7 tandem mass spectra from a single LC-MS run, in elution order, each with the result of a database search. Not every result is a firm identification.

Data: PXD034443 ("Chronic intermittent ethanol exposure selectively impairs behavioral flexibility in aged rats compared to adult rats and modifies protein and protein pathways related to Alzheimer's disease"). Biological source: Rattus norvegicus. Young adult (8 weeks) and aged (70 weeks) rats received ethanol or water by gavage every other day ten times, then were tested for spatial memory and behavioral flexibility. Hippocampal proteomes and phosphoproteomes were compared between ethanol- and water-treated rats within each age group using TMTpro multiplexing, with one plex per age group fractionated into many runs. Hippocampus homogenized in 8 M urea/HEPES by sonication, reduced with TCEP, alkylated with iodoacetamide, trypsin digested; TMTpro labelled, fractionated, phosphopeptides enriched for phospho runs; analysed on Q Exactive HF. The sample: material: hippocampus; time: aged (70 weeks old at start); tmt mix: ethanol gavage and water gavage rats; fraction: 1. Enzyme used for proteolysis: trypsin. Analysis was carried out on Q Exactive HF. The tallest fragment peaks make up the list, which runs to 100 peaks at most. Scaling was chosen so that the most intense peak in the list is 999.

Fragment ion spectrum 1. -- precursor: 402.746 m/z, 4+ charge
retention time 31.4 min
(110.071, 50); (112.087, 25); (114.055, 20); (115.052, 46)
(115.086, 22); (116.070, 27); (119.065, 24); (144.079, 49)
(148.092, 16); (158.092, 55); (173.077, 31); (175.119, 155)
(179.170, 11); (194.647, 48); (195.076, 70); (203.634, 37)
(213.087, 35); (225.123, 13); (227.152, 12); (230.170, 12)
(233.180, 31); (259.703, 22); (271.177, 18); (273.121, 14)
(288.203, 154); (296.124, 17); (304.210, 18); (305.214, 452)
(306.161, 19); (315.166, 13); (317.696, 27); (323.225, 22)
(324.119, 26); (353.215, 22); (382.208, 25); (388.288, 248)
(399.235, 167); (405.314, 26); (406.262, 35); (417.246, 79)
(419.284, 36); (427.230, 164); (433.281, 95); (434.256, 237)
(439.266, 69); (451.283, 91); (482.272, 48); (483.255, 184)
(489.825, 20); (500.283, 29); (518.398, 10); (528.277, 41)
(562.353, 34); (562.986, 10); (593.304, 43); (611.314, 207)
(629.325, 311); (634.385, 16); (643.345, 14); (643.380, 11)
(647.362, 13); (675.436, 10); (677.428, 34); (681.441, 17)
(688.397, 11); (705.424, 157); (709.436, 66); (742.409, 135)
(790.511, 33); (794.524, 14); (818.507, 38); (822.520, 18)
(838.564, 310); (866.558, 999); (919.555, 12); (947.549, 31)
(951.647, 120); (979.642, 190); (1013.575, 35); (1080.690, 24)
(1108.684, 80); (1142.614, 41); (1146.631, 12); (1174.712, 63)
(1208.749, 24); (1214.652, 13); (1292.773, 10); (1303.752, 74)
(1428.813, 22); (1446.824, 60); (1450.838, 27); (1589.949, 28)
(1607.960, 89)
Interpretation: (+304.21)-EK(+304.21)IET(-18.01)ELR, 0.70; else (+304.21)-EK(+304.21)IETE(-18.01)LR, 0.20
Positional isomers that this scan does not fully resolve.
Peak labels (best match): R-NH3 immonium (112.087), y1-NH3+ (158.092), y1+ (175.119), internal ET(-18.01)-H2O (195.076), internal ET(-18.01) (213.087), y2-NH3+ (271.177), y2+ (288.203), tag ion (305.214), y5-H2O++ (306.161), y5++ (315.166), y3-H2O+ (399.235), a1+ (406.262), y3+ (417.246), b1+ (434.256), y4-H2O+ (482.272), y4-NH3+ (483.255), y4+ (500.283), y5-H2O+ (611.314), y5+ (629.325), internal K(+304.21)IE (675.436), y6+ (742.409), a2+ (838.564), b2+ (866.558), a3+ (951.647), b3+ (979.642), a4+ (1080.690), b4+ (1108.684), y7+ (1174.712), precursor+ (1607.960)

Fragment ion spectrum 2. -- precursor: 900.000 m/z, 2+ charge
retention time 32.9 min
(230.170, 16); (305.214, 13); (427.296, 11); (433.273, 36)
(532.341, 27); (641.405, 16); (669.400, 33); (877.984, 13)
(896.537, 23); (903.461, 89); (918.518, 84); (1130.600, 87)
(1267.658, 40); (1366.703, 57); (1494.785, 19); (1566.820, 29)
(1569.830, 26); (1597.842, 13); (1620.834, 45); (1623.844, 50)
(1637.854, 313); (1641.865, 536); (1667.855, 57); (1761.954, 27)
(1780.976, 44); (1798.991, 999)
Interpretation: (+304.21)-QVHPDTGISSK(+304.21) with a sodium ion in place of a proton (+21.982 Da); the site is not settled, 0.40
Peak labels: tag ion (305.214), b1+ (433.273), b2+ (532.341), a3+ (641.405), b3+ (669.400), y6+ (896.537), b5+ (903.461), y8+ (1130.600), y9+ (1267.658), precursor+ (1798.991)

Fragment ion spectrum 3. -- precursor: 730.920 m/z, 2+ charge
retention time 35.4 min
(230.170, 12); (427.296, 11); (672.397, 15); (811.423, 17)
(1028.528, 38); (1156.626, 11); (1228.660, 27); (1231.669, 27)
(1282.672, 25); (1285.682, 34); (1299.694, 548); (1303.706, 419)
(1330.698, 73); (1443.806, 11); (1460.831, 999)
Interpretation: (+304.21)-QGVAEAAGK(+304.21) + a sodium ion in place of a proton (+21.982 Da) (site open), 0.40
Peak labels: b5+ (811.423), precursor+ (1460.831)

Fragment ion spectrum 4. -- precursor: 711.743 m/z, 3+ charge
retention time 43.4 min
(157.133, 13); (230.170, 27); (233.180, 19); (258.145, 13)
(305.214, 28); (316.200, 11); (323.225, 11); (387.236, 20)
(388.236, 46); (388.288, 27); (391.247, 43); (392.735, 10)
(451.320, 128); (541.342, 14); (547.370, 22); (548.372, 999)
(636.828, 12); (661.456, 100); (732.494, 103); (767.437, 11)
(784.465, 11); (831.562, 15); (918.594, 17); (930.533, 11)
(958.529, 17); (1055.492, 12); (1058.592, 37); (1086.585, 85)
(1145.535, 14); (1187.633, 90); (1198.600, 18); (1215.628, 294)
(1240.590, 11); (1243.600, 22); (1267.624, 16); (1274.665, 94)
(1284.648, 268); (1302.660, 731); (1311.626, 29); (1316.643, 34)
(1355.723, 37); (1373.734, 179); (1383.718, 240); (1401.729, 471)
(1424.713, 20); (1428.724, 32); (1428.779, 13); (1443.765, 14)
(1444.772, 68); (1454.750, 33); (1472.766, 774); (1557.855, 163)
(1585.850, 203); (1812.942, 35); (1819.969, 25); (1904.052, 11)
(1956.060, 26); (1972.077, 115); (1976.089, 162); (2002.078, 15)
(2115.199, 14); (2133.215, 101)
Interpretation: (+304.21)-PRPESSQESVALPK(+304.21), 0.95
Peak labels: internal SVA (258.145), tag ion (305.214), b4++ (392.735), y1+ (451.320), b2-NH3+ (541.342), y2+ (548.372), y3+ (661.456), y4+ (732.494), b4-NH3+ (767.437), b4+ (784.465), y5+ (831.562), y6+ (918.594), a6+ (930.533), b6+ (958.529), a7+ (1058.592), b7+ (1086.585), a8+ (1187.633), b8-NH3+ (1198.600), b8+ (1215.628), a9+ (1274.665), b9-H2O+ (1284.648), b9+ (1302.660), a10+ (1373.734), b10-H2O+ (1383.718), b10+ (1401.729), a11+ (1444.772), b11-H2O+ (1454.750), b11+ (1472.766), y12-H2O+ (1557.855), b12+ (1585.850), precursor+ (2133.215)

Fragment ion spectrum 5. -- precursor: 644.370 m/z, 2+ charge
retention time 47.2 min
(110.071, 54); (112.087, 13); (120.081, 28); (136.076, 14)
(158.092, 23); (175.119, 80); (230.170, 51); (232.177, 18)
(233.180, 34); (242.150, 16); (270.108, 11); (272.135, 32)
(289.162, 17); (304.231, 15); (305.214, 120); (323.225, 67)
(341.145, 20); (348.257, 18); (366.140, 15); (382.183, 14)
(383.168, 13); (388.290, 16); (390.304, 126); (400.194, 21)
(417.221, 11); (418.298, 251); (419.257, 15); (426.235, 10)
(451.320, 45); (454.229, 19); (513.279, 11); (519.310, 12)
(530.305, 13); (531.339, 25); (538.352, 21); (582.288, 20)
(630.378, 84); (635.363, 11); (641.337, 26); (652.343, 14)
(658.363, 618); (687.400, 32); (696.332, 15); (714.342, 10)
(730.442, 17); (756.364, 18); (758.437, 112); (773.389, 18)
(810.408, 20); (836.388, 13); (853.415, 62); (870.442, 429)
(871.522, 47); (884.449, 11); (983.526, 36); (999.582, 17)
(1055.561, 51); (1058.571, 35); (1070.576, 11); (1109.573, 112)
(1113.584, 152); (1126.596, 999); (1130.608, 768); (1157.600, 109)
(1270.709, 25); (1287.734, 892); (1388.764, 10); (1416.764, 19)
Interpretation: (+304.21)-LPN(+0.98)GALQNR, 0.99
Peak labels: R-NH3 immonium (112.087), y1-NH3+ (158.092), y1+ (175.119), internal GAL (242.150), internal PN(+0.98)G (270.108), y2-NH3+ (272.135), y2+ (289.162), tag ion (305.214), internal PN(+0.98)GA (341.145), a1+ (390.304), y3-NH3+ (400.194), y3+ (417.221), b1+ (418.298), internal PN(+0.98)GAL (454.229), y4-NH3+ (513.279), y4+ (530.305), internal PN(+0.98)GALQ (582.288), b3+ (630.378), precursor-H2O++ (635.363), y6-NH3+ (641.337), y6+ (658.363), b4+ (687.400), a5+ (730.442), y7-NH3+ (756.364), b5+ (758.437), y7+ (773.389), y8-NH3+ (853.415), y8+ (870.442), b6+ (871.522), b7+ (999.582), precursor+ (1287.734)

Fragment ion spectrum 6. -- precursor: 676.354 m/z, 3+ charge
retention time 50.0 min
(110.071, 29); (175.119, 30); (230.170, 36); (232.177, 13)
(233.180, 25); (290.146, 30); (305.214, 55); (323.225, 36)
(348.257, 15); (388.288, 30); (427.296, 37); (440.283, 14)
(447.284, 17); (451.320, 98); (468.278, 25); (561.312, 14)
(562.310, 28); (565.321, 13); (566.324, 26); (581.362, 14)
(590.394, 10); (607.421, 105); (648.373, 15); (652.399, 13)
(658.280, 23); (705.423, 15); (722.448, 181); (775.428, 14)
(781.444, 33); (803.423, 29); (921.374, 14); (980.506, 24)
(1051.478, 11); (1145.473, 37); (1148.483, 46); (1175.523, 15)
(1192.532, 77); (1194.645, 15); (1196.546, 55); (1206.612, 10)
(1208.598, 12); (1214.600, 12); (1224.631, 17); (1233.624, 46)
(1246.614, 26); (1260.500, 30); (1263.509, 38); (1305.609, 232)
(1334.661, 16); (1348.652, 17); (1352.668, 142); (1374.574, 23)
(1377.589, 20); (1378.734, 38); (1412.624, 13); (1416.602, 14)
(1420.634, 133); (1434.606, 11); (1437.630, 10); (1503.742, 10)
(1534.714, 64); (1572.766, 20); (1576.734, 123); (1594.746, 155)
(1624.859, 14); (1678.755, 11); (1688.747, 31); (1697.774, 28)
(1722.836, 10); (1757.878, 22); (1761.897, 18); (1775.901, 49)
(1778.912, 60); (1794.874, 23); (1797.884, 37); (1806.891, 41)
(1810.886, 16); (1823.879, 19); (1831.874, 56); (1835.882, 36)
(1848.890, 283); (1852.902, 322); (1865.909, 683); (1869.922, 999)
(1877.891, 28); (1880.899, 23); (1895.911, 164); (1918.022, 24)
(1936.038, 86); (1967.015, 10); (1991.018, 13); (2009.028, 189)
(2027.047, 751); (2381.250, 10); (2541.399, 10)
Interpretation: (+304.21)-YLAEVAC(+57.02)GDDRK(+304.21) with a sodium ion in place of a proton (+21.982 Da) (unlocalised), 0.90
Peak labels: tag ion (305.214), a1+ (440.283), y1+ (451.320), b1+ (468.278), b2+ (581.362), y2-NH3+ (590.394), y2+ (607.421), b3+ (652.399), y3-NH3+ (705.423), y3+ (722.448), b4+ (781.444), y8+ (1246.614), b9+ (1305.609), b10+ (1420.634), b11+ (1576.734), precursor+ (2027.047)

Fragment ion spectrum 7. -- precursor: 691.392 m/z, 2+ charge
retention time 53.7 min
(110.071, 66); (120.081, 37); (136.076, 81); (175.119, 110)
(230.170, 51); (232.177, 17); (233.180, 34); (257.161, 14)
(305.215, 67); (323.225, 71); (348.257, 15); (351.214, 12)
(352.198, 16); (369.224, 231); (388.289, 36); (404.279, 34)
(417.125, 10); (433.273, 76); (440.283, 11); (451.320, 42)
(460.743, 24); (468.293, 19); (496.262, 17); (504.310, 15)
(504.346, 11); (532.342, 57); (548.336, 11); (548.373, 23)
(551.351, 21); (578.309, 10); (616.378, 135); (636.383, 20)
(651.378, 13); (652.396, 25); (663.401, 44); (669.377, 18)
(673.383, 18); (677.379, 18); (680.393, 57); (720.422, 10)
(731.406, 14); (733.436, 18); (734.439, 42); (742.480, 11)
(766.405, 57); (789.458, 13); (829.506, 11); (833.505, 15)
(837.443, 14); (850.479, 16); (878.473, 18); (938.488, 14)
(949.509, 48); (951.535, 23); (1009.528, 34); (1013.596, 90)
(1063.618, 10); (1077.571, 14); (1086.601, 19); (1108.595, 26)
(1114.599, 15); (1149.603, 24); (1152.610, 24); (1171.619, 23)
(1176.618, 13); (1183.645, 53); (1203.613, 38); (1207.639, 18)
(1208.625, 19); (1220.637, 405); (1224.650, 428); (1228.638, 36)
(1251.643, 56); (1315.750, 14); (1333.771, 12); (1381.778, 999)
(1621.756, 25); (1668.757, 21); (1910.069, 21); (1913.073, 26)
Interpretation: (+304.21)-QAFN(+0.98)ATAVVR, 0.90
Peak labels: F immonium (120.081), y1+ (175.119), y2-NH3+ (257.161), tag ion (305.215), b1+ (433.273), b2+ (504.310), y6+ (616.378), b3+ (651.378), y7+ (731.406), b4+ (766.405), b5+ (837.443), y8+ (878.473), b6+ (938.488), y9+ (949.509), b7+ (1009.528), b8+ (1108.595), precursor+ (1381.778)